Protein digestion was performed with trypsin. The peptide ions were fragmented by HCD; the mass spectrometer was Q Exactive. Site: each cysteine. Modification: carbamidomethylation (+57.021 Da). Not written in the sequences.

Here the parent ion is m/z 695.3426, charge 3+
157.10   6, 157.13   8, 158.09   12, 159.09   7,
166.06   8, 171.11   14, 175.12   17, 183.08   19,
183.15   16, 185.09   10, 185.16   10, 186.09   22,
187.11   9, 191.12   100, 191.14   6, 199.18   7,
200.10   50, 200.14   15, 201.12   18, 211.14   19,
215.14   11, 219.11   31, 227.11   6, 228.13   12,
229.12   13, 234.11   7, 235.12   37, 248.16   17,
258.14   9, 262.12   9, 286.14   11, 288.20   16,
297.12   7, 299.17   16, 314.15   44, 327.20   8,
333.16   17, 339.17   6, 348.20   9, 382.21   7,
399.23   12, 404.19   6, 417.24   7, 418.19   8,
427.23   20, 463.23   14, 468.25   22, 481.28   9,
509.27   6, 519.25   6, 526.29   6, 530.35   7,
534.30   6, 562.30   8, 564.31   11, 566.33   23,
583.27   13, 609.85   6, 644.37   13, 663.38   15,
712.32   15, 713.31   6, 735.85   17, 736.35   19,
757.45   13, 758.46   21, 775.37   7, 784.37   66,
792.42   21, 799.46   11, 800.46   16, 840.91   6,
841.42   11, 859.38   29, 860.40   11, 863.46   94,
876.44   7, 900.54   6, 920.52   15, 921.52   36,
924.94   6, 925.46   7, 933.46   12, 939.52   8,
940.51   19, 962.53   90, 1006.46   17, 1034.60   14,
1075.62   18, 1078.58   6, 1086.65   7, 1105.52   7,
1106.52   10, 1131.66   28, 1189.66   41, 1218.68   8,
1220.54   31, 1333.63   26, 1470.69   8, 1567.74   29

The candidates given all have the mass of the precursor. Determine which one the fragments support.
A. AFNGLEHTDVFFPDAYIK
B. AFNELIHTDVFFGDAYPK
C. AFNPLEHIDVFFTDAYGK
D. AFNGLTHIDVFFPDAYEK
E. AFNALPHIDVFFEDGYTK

E, AFNALPHIDVFFEDGYTK. The b and y ions that match come to 5 for A, 4 for B, 5 for C, 4 for D and 20 for E.

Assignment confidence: 0.99
Annotation:
m/z 248.16: y2
m/z 468.25: y4
m/z 583.27: y5
m/z 712.32: y6
m/z 859.38: y7
m/z 1006.46: y8
m/z 1105.52: y9
m/z 1220.54: y10
m/z 1333.63: y11
m/z 1470.69: y12
m/z 735.85: y12^2+
m/z 1567.74: y13
m/z 784.37: y13^2+
m/z 840.91: y14^2+
m/z 876.44: y15^2+
m/z 933.46: y16^2+
m/z 219.11: b2
m/z 333.16: b3
m/z 404.19: b4
m/z 1078.58: b10
m/z 775.37: y13-H2O^2+
m/z 924.94: y16-NH3^2+
m/z 191.12: a2
m/z 299.17: int NAL
m/z 348.20: int LPH
m/z 463.23: int PHID
m/z 562.30: int PHIDV
m/z 736.35: y12^2+ iso1